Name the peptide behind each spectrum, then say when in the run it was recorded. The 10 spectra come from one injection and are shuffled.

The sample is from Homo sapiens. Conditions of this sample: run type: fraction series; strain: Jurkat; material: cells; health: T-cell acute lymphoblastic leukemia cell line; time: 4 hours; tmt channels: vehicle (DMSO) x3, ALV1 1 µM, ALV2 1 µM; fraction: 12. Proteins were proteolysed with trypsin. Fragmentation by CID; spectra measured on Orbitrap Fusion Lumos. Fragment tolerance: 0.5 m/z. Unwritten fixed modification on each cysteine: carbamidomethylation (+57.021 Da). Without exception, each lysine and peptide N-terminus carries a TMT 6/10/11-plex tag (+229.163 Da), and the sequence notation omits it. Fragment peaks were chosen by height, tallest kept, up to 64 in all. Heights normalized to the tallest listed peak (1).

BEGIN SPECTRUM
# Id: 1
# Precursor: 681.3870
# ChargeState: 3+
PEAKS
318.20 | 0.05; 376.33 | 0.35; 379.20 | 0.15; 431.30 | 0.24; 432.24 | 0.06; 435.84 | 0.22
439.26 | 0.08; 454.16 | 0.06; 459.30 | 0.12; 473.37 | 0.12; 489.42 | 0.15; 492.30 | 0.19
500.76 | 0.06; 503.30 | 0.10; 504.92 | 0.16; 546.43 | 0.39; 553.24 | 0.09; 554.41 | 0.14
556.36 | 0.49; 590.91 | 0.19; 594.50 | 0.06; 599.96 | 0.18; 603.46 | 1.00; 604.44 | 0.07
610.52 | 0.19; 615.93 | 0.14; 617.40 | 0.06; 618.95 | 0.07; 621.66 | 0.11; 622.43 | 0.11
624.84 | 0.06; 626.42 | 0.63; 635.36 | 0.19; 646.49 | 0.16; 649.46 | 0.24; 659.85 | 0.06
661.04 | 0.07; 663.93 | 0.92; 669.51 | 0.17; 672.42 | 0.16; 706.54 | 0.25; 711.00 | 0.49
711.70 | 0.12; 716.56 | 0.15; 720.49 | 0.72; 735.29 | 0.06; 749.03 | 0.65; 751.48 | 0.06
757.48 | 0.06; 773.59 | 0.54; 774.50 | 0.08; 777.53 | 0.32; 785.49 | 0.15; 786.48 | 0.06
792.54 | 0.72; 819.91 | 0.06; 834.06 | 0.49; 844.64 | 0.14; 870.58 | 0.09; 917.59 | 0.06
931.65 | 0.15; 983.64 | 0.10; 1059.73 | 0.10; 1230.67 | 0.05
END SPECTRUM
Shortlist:
  DGMSHLIQSAGLGGLK (99%)
Fragment ions:
| m/z | ion |
|---|---|
| 603.46 | y4 |
| 663.93 | b11++ |
| 720.49 | b12++ |
| 749.03 | b13++ |
| 626.42 | b10-H2O++ |
| 773.59 | y6 |
| 834.06 | b15++ |
| 556.36 | b8++ |
| 546.43 | y3 |
| 376.33 | y1 |
| 777.53 | b14++ |
| 435.84 | b6++ |
| 590.91 | b9-H2O++ |
| 492.30 | b7++ |
| 635.36 | b10++ |
| 599.96 | b9++ |
| 489.42 | y2 |
| 716.56 | y5 |
| 379.20 | b5++ |
| 931.65 | y8 |
| 844.64 | y7 |
| 1059.73 | y9 |
| 983.64 | b7 |
| 870.58 | b6 |
| 774.50 | y6 iso1 |
| 604.44 | y4 iso1 |
| 757.48 | b5 |
RT: 134.9 min

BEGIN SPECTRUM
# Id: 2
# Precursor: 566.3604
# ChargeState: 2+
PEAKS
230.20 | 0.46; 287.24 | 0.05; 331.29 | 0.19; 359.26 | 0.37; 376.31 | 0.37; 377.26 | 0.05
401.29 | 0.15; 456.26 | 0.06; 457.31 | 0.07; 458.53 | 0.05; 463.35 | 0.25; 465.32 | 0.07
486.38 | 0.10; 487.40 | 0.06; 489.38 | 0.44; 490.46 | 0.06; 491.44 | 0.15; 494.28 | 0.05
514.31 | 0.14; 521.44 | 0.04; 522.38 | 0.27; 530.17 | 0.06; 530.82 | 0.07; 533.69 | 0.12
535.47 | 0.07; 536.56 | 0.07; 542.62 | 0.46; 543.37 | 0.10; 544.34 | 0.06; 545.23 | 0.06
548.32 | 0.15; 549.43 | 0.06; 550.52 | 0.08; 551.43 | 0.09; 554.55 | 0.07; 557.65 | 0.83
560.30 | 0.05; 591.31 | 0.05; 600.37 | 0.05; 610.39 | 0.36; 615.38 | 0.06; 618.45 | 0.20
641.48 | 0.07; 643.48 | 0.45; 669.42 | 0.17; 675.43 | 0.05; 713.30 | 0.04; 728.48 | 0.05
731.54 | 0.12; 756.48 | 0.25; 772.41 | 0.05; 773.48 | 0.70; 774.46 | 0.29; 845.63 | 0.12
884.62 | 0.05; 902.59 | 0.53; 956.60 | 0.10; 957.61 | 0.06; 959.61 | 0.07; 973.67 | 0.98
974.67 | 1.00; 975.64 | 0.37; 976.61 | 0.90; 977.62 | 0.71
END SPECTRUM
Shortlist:
  GGLGELK (95%)
Fragment ions:
| m/z | ion |
|---|---|
| 557.65 | p-H2O++ |
| 643.48 | b5 |
| 489.38 | y2 |
| 359.26 | y1-NH3 |
| 376.31 | y1 |
| 756.48 | b6 |
| 618.45 | y3 |
| 514.31 | b4 |
| 845.63 | y6 |
| 486.38 | a4 |
| 457.31 | b3 |
| 615.38 | a5 |
| 490.46 | y2 iso1 |
| 675.43 | y4 |
| 728.48 | a6 |
| 600.37 | y3-H2O |
| 287.24 | b1 |
| 377.26 | y1 iso1 |
RT: 53.3 min

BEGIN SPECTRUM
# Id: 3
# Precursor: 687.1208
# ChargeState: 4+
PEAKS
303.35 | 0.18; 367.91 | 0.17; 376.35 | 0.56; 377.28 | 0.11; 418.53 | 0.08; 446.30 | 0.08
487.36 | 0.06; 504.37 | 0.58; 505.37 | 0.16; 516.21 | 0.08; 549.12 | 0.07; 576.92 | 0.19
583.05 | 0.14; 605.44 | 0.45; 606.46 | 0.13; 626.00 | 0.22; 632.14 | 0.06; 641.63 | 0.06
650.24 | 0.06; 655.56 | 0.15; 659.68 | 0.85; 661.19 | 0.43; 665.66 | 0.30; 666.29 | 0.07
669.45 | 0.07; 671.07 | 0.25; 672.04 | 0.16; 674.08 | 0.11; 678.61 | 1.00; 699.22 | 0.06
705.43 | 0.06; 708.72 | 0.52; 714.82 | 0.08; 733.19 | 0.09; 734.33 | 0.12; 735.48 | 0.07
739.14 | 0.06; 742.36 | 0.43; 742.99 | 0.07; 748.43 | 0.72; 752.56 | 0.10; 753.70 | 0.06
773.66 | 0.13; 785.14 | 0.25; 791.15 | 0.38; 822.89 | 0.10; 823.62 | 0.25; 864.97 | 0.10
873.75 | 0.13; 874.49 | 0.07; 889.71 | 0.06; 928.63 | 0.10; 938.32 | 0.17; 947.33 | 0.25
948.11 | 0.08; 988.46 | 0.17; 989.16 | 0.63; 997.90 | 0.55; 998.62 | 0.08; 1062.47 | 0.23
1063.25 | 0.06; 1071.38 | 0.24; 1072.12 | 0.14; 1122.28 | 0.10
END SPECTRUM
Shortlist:
  QHLENVTEEHVVTFTFTQK (99%)
Fragment ions:
| m/z | ion |
|---|---|
| 748.43 | b17+++ |
| 504.37 | y2 |
| 376.35 | y1 |
| 997.90 | b15++ |
| 605.44 | y3 |
| 665.66 | b15+++ |
| 947.33 | b14++ |
| 1071.38 | b16++ |
| 303.35 | y3++ |
| 505.37 | y2 iso1 |
| 655.56 | b9++ |
| 606.46 | y3 iso1 |
| 873.75 | b13++ |
| 773.66 | b11++ |
| 377.28 | y1 iso1 |
| 752.56 | y4 |
| 822.89 | b12++ |
| 714.82 | b10-H2O++ or b16+++ |
| 889.71 | y13-H2O++ |
| 487.36 | y2-NH3 |
| 641.63 | y9-H2O++ |
| 753.70 | y4 iso1 |
RT: 113.3 min

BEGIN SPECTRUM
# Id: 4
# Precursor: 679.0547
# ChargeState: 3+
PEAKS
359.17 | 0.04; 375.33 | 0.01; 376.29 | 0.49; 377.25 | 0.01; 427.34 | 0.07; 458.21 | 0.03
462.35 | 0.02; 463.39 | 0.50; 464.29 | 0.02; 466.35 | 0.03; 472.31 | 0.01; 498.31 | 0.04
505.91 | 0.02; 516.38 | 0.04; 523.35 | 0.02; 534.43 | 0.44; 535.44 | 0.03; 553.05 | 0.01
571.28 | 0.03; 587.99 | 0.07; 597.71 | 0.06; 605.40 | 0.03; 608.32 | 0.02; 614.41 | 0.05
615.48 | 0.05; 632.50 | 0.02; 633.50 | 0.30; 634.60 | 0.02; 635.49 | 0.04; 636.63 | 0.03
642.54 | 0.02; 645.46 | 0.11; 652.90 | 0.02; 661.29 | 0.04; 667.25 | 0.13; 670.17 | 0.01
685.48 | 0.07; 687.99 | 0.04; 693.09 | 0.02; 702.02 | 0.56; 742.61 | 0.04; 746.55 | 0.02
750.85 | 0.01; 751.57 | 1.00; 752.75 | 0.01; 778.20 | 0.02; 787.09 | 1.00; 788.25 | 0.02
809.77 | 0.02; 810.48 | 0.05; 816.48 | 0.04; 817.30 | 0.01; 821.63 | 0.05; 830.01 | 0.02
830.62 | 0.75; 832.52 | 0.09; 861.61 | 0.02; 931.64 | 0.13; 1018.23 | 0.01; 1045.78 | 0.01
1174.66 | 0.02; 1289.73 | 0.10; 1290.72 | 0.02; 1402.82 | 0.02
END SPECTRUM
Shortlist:
  VDGLAFVNEDIVASK (99%)
Fragment ions:
| m/z | ion |
|---|---|
| 751.57 | b12++ |
| 787.09 | b13++ |
| 830.62 | b14++ |
| 702.02 | b11++ |
| 463.39 | y2 |
| 376.29 | y1 |
| 534.43 | y3 |
| 633.50 | y4 |
| 667.25 | y10-H2O++ or y10-NH3++ |
| 931.64 | b7 |
| 645.46 | b10++ |
| 1289.73 | b10 |
| 832.52 | b6 |
| 587.99 | b9++ |
| 685.48 | b5 |
| 615.48 | y4-H2O |
| 821.63 | b14-H2O++ |
| 614.41 | b4 |
| 516.38 | y3-H2O |
| 742.61 | b12-H2O++ |
| 466.35 | b7++ |
| 535.44 | y3 iso1 |
| 693.09 | b11-H2O++ |
| 1402.82 | b11 |
| 464.29 | y2 iso1 |
| 634.60 | y4 iso1 |
| 1290.72 | b10 iso1 |
| 1174.66 | b9 |
| 377.25 | y1 iso1 |
RT: 183.6 min

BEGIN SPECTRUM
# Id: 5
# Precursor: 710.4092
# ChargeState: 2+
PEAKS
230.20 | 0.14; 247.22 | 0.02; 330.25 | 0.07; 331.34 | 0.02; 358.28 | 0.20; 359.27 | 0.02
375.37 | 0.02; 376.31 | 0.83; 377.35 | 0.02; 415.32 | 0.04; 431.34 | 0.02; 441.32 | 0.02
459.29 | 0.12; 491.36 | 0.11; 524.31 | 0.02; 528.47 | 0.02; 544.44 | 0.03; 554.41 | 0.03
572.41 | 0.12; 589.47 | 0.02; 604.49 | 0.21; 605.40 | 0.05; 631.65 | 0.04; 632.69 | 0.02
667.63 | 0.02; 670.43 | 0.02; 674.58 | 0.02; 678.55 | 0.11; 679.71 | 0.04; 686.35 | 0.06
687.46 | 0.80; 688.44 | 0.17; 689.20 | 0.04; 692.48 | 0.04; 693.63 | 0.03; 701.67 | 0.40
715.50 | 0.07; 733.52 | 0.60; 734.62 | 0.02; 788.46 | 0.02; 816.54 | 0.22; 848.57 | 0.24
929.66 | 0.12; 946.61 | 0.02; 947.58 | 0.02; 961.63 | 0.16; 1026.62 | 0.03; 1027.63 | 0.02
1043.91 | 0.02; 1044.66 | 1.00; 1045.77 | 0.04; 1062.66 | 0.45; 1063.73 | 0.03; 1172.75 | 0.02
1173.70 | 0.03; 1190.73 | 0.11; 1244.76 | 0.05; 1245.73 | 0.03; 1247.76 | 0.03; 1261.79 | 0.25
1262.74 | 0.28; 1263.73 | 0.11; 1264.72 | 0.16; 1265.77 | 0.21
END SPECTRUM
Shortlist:
  QTLDELDK (99%)
Fragment ions:
| m/z | ion |
|---|---|
| 1044.66 | b7 |
| 376.31 | y1 |
| 687.46 | b4 |
| 733.52 | y4 |
| 1062.66 | y7 |
| 701.67 | p-H2O++ |
| 848.57 | y5 |
| 816.54 | b5 |
| 604.49 | y3 |
| 358.28 | b1 |
| 688.44 | b4 iso1 |
| 961.63 | y6 |
| 929.66 | b6 |
| 459.29 | b2 |
| 572.41 | b3 |
| 491.36 | y2 |
| 715.50 | y4-H2O |
| 330.25 | a1 |
| 605.40 | y3 iso1 |
| 1045.77 | b7 iso1 |
| 554.41 | b3-H2O |
| 1026.62 | b7-H2O |
| 544.44 | a3 |
| 1063.73 | y7 iso1 |
| 788.46 | a5 |
| 377.35 | y1 iso1 |
| 431.34 | a2 |
| 441.32 | b2-H2O |
| 670.43 | b4-NH3 |
| 734.62 | y4 iso1 |
RT: 63.7 min

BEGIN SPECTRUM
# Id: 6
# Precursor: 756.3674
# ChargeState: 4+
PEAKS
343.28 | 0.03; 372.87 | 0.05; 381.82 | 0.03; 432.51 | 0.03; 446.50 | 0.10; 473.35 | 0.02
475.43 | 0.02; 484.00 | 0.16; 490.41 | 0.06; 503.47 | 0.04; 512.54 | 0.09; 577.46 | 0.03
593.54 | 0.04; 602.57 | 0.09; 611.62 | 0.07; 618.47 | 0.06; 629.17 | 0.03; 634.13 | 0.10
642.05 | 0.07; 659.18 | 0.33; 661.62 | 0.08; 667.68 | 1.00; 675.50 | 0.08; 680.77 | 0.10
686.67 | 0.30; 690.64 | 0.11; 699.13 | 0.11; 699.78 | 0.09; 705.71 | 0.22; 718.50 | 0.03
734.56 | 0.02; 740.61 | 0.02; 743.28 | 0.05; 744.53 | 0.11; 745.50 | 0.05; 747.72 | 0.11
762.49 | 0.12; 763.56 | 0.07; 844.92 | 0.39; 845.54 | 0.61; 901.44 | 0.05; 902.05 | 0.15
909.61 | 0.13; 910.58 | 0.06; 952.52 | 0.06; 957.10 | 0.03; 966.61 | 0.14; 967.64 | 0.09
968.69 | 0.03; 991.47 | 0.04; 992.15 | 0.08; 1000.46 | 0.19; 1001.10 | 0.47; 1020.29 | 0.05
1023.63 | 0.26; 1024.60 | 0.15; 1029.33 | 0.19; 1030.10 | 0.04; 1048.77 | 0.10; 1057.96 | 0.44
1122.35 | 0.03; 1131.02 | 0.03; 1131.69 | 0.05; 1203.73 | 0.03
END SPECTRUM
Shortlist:
  IFQGSFGGPTLYENPHYQSPNM[Oxidation]HR (99%)
Fragment ions:
| m/z | ion |
|---|---|
| 667.68 | y16+++ |
| 1057.96 | y18++ |
| 844.92 | y13++ |
| 686.67 | y17+++ |
| 1023.63 | b8 |
| 705.71 | y18+++ |
| 1000.46 | y16++ |
| 1029.33 | y17++ |
| 484.00 | b7++ |
| 1024.60 | b8 iso1 |
| 966.61 | b7 |
| 909.61 | b6 |
| 762.49 | b5 |
| 699.13 | y11++ |
| 744.53 | b5-H2O |
| 512.54 | b8++ |
| 967.64 | b7 iso1 |
| 675.50 | b4 |
| 642.05 | y10++ |
| 490.41 | b2 |
| 618.47 | b3 |
| 901.44 | y14++ |
| 1203.73 | b10-H2O |
| 343.28 | b1 |
| 1131.02 | y19++ |
| 734.56 | a5 |
RT: 110.8 min

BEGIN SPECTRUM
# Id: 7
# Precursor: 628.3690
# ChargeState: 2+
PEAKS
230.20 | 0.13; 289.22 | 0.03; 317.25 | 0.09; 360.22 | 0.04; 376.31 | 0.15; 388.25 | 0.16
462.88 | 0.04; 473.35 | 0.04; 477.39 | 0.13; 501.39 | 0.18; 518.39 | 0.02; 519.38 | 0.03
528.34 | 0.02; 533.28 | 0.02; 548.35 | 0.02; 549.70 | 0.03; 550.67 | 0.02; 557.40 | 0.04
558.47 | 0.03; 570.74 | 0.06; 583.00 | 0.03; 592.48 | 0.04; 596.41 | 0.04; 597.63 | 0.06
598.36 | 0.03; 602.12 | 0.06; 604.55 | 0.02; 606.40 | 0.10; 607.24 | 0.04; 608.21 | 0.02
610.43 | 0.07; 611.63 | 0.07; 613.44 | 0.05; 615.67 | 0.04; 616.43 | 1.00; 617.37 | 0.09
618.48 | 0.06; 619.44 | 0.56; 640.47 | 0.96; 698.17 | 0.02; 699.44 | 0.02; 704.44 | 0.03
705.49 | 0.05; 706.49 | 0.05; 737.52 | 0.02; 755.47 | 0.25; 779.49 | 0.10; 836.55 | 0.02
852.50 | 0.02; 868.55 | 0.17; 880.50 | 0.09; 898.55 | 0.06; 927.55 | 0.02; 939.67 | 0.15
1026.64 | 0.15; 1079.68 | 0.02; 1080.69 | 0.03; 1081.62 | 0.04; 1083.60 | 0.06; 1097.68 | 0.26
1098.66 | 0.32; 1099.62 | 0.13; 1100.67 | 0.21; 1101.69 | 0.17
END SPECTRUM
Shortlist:
  SALDYTK (99%)
Fragment ions:
| m/z | ion |
|---|---|
| 616.43 | b4 |
| 640.47 | y3 |
| 619.44 | p-H2O++ |
| 755.47 | y4 |
| 501.39 | b3 |
| 868.55 | y5 |
| 388.25 | b2 |
| 376.31 | y1 |
| 939.67 | y6 |
| 477.39 | y2 |
| 779.49 | b5 |
| 617.37 | b4 iso1 |
| 317.25 | b1 |
| 880.50 | b6 |
| 473.35 | a3 |
| 360.22 | a2 |
| 289.22 | a1 |
| 598.36 | b4-H2O |
| 852.50 | a6 |
| 737.52 | y4-H2O |
RT: 47.4 min

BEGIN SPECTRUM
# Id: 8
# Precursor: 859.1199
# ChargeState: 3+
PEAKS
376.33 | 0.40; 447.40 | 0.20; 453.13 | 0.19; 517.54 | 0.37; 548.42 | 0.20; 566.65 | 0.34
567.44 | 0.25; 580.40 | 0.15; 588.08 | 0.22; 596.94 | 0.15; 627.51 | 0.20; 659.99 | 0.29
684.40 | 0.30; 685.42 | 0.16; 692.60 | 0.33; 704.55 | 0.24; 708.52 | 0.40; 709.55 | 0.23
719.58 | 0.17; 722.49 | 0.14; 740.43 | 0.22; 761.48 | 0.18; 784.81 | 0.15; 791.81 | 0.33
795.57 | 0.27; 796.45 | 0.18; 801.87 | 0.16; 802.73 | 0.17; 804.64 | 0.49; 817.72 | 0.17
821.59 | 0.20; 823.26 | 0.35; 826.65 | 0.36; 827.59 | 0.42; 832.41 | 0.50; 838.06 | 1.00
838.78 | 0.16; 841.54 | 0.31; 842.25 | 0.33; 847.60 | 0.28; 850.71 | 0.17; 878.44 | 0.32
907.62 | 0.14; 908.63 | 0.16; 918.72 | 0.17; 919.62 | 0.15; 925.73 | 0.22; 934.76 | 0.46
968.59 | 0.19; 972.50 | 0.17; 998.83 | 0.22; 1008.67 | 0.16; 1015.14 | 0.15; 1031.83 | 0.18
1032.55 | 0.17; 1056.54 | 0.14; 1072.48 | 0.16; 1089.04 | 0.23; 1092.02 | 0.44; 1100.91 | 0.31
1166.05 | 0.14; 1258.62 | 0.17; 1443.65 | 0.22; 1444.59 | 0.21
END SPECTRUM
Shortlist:
  LGAHEGLSPTPFMNSNLM[Oxidation]GK (90%)
Fragment ions:
| m/z | ion |
|---|---|
| 832.41 | b14-H2O++ |
| 376.33 | y1 |
| 692.60 | y10++ |
| 791.81 | y12++ |
| 841.54 | b14++ |
| 1100.91 | b19++ |
| 1089.04 | y18++ |
| 998.83 | b17++ |
| 588.08 | b10-H2O++ |
| 1072.48 | b18++ |
| 1008.67 | y7 |
| 784.81 | b13++ |
| 596.94 | b10++ |
| 580.40 | y3 |
| 907.62 | b7 |
RT: 129.6 min

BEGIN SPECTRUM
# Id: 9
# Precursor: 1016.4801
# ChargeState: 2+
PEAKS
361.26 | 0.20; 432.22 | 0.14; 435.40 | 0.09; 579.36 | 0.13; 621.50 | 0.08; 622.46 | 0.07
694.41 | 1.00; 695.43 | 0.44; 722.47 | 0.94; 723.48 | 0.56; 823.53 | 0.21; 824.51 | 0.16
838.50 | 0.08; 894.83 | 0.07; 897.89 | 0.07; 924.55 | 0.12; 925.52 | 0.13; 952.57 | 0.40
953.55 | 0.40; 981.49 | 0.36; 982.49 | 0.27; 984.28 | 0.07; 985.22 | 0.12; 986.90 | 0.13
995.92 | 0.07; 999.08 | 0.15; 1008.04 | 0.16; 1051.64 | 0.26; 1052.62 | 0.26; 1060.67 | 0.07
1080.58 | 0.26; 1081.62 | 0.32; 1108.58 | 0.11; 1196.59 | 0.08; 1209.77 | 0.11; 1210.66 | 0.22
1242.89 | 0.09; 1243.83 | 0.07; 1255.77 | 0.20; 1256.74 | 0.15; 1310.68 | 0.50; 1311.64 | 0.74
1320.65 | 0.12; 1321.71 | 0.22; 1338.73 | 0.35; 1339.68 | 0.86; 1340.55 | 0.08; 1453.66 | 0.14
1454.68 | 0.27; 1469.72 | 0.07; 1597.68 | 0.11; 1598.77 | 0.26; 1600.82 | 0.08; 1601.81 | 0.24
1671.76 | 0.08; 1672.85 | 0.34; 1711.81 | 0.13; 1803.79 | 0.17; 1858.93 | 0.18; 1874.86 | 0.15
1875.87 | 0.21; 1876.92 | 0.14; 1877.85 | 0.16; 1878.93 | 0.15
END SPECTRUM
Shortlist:
  MAFDEEVGSDSAELFR (99%)
Fragment ions:
| m/z | ion |
|---|---|
| 694.41 | b4 |
| 722.47 | y6 |
| 723.48 | y6 iso1 |
| 1310.68 | b10 |
| 695.43 | b4 iso1 |
| 952.57 | b6 |
| 981.49 | y9 |
| 1338.73 | y12 |
| 982.49 | y9 iso1 |
| 1080.58 | y10 |
| 1051.64 | b7 |
| 1321.71 | y12-NH3 |
| 823.53 | b5 |
| 361.26 | b1 |
| 432.22 | b2 |
| 1453.66 | y13 |
| 579.36 | b3 |
| 924.55 | y8 |
| 1320.65 | y12-H2O |
| 1209.77 | y11 |
| 1108.58 | b8 |
| 1597.68 | b13 |
| 435.40 | y3 |
| 1600.82 | y14 |
| 1671.76 | y15 |
RT: 157.7 min

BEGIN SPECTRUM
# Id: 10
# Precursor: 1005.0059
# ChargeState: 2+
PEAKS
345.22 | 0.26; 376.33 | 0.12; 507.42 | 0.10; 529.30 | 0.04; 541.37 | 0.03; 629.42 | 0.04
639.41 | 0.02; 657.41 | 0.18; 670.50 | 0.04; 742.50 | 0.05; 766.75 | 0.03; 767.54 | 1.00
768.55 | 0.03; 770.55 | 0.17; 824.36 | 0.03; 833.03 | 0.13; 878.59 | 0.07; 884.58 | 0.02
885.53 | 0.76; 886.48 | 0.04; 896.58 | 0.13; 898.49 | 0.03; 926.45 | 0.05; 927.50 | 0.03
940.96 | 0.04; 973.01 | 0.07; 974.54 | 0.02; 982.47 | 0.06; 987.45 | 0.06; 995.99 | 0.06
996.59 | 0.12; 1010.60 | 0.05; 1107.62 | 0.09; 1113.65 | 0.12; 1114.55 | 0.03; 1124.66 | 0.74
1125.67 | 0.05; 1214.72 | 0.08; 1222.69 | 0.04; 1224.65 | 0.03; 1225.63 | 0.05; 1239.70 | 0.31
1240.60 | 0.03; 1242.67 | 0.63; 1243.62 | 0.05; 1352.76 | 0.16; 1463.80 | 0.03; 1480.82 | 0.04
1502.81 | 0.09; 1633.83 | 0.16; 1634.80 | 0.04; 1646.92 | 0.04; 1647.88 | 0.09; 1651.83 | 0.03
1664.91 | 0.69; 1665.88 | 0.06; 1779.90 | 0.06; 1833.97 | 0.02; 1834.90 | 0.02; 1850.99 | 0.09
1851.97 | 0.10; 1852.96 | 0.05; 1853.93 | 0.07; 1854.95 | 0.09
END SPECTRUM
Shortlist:
  DPSQIDNNEPYMK (99%)
Fragment ions:
| m/z | ion |
|---|---|
| 767.54 | y4 |
| 885.53 | b6 |
| 1124.66 | y7 |
| 1664.91 | y12 |
| 1242.67 | b9 |
| 1239.70 | y8 |
| 345.22 | b1 |
| 657.41 | b4 |
| 770.55 | b5 |
| 1633.83 | b12 |
| 1352.76 | y9 |
| 896.58 | y5 |
| 833.03 | y12++ |
| 1113.65 | b8 |
| 376.33 | y1 |
| 507.42 | y2 |
| 1107.62 | y7-NH3 |
| 1647.88 | y12-NH3 |
| 1502.81 | b11 |
| 1214.72 | a9 |
| 878.59 | y5-H2O |
| 1665.88 | y12 iso1 |
| 982.47 | b7-NH3 |
| 1225.63 | b9-NH3 |
| 742.50 | a5 |
| 1243.62 | b9 iso1 |
| 1125.67 | y7 iso1 |
| 1010.60 | y6 |
| 629.42 | a4 |
| 1480.82 | y10 |
| 886.48 | b6 iso1 |
| 529.30 | b3 |
| 1646.92 | y12-H2O |
| 670.50 | y3 |
| 1222.69 | y8-NH3 |
| 1634.80 | b12 iso1 |
| 768.55 | y4 iso1 |
| 1114.55 | b8 iso1 |
| 1240.60 | y8 iso1 |
| 1463.80 | y10-NH3 |
| 1224.65 | b9-H2O |
| 639.41 | b4-H2O |
RT: 67.5 min